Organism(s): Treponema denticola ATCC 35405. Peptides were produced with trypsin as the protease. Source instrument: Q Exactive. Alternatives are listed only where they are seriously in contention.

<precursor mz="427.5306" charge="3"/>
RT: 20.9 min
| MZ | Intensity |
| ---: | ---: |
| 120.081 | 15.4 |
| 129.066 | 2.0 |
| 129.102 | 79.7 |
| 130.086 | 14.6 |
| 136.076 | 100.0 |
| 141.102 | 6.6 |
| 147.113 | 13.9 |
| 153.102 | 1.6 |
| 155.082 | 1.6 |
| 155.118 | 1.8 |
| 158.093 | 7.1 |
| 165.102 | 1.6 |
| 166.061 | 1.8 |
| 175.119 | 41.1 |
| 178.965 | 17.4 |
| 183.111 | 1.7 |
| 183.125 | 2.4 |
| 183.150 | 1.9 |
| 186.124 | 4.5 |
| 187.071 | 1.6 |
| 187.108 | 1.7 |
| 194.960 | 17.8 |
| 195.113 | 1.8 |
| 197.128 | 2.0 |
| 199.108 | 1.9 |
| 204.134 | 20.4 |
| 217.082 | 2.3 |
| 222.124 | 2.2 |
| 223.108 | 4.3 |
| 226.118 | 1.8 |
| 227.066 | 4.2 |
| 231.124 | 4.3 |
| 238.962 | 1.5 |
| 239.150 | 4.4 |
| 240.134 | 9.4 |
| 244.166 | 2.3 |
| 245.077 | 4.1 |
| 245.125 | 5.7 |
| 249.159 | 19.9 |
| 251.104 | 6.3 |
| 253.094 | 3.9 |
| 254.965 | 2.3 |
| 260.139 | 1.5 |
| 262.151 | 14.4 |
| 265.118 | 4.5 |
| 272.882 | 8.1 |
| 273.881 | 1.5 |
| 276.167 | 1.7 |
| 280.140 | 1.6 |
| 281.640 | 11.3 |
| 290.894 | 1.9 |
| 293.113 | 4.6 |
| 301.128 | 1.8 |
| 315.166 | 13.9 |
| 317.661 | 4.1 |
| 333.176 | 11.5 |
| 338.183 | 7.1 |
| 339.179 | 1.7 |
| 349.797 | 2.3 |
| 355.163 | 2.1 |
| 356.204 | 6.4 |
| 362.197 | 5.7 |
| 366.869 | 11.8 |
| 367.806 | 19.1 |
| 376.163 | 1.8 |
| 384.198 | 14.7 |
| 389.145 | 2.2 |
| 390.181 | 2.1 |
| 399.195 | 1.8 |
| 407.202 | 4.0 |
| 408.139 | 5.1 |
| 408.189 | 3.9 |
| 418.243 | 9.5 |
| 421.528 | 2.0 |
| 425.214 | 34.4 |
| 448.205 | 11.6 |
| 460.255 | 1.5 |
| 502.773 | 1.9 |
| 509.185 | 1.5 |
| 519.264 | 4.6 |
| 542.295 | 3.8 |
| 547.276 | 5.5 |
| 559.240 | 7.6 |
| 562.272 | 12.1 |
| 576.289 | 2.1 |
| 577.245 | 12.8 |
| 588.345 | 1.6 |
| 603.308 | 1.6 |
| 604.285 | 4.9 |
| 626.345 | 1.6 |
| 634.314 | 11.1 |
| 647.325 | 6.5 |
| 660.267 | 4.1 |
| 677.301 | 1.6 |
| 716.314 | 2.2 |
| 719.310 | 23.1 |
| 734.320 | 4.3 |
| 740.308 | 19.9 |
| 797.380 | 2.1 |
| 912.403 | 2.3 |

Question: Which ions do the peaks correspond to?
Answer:
* 136.076 = imm(Y)
* 158.093 = y1-NH3
* 175.119 = y1
* 183.125 = b1
* 245.125 = y2-NH3
* 262.151 = y2
* 280.140 = b3-NH3
* 281.640 = y4++
* 356.204 = a4
* 384.198 = b4
* 407.202 = y3-H2O
* 408.189 = y3-NH3
* 421.528 = precursor-H2O+++
* 425.214 = y3
* 562.272 = y4
* 576.289 = a6
* 604.285 = b6
* 660.267 = y5-NH3
* 677.301 = y5
* 716.314 = y6-H2O
* 719.310 = b7
* 734.320 = y6

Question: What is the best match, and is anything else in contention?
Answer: {"[+26.0157]-RGGSYGDHYSR": 0.85, "anything else": 0.15}

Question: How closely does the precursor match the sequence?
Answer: The calculated value is m/z 427.5304, and the resulting error is +0.4 ppm.

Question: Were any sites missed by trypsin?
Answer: 1; cleavage was missed after R1.